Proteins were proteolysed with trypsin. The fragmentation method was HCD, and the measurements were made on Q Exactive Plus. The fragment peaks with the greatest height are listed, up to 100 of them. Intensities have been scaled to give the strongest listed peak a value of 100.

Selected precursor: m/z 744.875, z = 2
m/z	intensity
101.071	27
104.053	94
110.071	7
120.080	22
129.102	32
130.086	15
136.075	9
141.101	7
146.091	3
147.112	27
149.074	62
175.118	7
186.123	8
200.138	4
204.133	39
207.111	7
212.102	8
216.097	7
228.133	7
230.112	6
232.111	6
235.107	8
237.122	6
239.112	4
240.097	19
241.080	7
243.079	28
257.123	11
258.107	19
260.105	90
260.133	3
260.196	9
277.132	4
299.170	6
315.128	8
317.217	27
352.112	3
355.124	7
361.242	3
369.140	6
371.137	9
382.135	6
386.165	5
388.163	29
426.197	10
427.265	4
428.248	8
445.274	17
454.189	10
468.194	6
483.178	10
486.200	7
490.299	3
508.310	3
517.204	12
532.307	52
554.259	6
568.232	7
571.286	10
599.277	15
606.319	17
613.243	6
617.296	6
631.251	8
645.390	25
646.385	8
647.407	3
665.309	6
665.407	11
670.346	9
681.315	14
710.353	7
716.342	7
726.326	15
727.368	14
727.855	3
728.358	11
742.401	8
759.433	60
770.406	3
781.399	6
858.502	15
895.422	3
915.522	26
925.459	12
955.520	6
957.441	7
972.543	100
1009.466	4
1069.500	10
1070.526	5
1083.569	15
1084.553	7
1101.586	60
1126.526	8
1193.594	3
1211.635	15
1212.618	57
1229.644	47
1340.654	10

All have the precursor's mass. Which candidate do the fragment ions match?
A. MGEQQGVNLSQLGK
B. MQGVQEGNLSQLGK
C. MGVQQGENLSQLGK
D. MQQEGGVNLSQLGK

D (MQQEGGVNLSQLGK). Count of matched b and y ions: 11 for A, 10 for B, 8 for C and 17 for D.

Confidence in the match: 99%
Explained peaks: 147.112 (y1), 204.133 (y2), 317.217 (y3), 445.274 (y4), 532.307 (y5), 645.390 (y6), 759.433 (y7), 858.502 (y8), 915.522 (y9), 972.543 (y10), 1101.586 (y11), 1229.644 (y12), 260.105 (b2), 388.163 (b3), 517.204 (b4), 631.251 (b6), 957.441 (b9), 129.102 (y1-18), 130.086 (y1-17), 186.123 (y2-18), 427.265 (y4-18), 428.248 (y4-17), 742.401 (y7-17), 955.520 (y10-17), 1083.569 (y11-18), 1084.553 (y11-17), 1211.635 (y12-18), 1212.618 (y12-17), 606.319 (y12-18^2+), 670.346 (y13-18^2+), 243.079 (b2-17), 371.137 (b3-17), 613.243 (b6-18), 232.111 (a2), 200.138 (NL-28 internal), 216.097 (SQ internal), 228.133 (NL internal), 230.112 (QE-28 internal), 240.097 (QE-18 internal), 257.123 (QQ internal), 258.107 (QE internal), 299.170 (QLG internal), 315.128 (QEG internal), 386.165 (QQE internal), 101.071 (Imm-Q), 104.053 (Imm-M)